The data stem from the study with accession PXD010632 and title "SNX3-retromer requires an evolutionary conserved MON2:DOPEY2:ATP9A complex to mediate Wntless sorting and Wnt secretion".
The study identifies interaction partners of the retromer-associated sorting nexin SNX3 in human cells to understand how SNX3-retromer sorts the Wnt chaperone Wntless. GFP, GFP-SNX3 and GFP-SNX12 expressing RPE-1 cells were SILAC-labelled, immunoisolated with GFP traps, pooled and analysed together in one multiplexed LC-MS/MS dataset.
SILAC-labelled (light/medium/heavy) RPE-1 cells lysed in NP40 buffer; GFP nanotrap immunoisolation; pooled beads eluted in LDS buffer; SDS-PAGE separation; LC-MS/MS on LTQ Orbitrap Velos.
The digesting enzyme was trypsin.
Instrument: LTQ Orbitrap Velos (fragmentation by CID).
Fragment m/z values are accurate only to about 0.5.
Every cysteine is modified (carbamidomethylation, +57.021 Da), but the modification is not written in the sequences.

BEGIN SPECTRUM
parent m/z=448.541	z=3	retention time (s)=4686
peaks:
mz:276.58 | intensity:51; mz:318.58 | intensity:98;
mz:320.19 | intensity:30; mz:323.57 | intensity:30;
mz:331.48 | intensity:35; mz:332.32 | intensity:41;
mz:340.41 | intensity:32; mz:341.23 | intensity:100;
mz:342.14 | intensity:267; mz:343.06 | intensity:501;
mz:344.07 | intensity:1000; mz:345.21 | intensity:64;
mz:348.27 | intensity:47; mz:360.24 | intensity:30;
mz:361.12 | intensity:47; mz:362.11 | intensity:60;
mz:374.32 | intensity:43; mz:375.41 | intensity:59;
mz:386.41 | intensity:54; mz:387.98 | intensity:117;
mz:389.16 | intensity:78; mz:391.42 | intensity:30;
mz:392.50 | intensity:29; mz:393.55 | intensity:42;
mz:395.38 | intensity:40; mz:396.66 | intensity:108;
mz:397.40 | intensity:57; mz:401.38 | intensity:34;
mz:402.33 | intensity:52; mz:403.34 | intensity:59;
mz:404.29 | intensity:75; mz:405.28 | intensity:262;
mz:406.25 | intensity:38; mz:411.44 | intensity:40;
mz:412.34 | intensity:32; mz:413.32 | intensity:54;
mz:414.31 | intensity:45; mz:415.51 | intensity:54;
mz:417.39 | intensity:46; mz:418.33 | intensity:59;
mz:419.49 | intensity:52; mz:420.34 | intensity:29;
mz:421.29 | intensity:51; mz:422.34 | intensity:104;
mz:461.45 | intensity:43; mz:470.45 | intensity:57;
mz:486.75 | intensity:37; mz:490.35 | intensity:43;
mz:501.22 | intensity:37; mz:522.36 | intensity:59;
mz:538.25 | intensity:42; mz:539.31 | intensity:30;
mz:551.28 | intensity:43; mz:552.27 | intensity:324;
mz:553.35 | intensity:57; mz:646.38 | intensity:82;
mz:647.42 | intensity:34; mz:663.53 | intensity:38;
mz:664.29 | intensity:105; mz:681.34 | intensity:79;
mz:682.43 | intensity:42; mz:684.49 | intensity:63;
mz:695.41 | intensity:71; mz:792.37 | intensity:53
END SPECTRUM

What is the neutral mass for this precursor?
From (m/z − 1.00728) × 3 we get 1342.601 Da.

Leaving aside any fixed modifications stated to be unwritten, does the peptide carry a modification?
Yes, it bears a heavy SILAC label on R10.

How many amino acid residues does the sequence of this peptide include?
A total of 10 residues.

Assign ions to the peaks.
348.27 is y2; 405.28 is y3; 552.27 is y4; 422.34 is y6^2; 501.22 is b4; 664.29 is b5; 792.37 is b6; 396.66 is b6^2; 646.38 is b5-H2O; 406.25 is y3 isotope; 647.42 is b5-H2O isotope

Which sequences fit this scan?
THFDYQFGYR[Label:13C(6)15N(4)] (confident, 99%)